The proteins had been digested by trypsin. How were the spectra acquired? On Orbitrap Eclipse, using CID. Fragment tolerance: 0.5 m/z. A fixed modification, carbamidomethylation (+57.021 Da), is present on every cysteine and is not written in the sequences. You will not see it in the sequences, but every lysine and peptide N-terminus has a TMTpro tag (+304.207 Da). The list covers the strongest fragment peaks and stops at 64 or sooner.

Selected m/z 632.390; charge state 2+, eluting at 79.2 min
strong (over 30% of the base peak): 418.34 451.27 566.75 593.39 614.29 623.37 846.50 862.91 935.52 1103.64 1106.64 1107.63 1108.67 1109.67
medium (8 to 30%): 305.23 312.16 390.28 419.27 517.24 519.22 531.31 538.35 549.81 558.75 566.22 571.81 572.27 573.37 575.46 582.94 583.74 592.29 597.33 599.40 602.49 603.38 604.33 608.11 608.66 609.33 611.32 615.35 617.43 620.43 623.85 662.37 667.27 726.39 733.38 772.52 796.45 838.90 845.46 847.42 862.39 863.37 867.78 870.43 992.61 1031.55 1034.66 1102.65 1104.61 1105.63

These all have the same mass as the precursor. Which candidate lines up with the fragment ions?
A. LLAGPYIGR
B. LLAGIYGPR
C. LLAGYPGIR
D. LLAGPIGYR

Candidate B.

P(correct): 0.99
Labelled peaks: y3-17 312.16; a1 390.28; b1 418.34; b1 iso1 419.27; b2 531.31; b3 602.49; precursor-18^2+ 623.37; y6 662.37; y7 733.38; b5 772.52; y8 846.50; y8 iso1 847.42; b6 935.52; b7 992.61